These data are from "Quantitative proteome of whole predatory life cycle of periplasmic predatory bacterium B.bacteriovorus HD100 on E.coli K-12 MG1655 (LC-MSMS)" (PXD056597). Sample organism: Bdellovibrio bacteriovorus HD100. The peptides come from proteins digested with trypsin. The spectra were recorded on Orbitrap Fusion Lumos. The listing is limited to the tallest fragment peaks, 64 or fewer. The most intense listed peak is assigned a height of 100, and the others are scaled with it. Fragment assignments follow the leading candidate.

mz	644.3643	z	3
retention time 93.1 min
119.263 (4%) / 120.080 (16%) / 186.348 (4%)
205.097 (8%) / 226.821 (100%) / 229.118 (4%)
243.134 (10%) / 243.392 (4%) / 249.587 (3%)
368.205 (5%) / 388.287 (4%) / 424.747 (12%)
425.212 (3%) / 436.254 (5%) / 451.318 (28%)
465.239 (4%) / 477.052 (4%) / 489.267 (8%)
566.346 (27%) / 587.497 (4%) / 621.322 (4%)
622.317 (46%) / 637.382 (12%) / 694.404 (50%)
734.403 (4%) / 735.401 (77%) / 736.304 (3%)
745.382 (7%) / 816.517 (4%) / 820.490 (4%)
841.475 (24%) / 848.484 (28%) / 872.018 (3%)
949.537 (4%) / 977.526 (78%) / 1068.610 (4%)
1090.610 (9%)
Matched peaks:
451.318: y1 +K(tmtpro)
566.346: y2 +D
637.382: y3 +A
694.404: y4 +G
841.475: y5 +F
436.254: b1 +(tmtpro)-M
622.317: b3 +GE
735.401: b4 +L
848.484: b5 +L
977.526: b6 +E
1090.610: b7 +I
820.490: a5
949.537: a6
205.097: int FG
243.134: int EL
120.080: immonium F
Top candidate: (tmtpro)-MGELLEIFGADK(tmtpro)
Conf.: 99%
Modifications: a TMTpro tag on the N-terminus and a TMTpro tag on K12 | Elemental formula: C75[13C]14H145N15[15N]4O25S | Precursor error: -1.0 ppm | Intensity explained: 69% | Bonds covered: 10 of 11 | Protein: Tetratricopeptide repeat protein (Bd3409, Q6MHX5) | Residues: 512-523 | Taxon: Bdellovibrio bacteriovorus | Precursor neutral mass: 1930.071 Da | Stretches of unproven order: G2-E3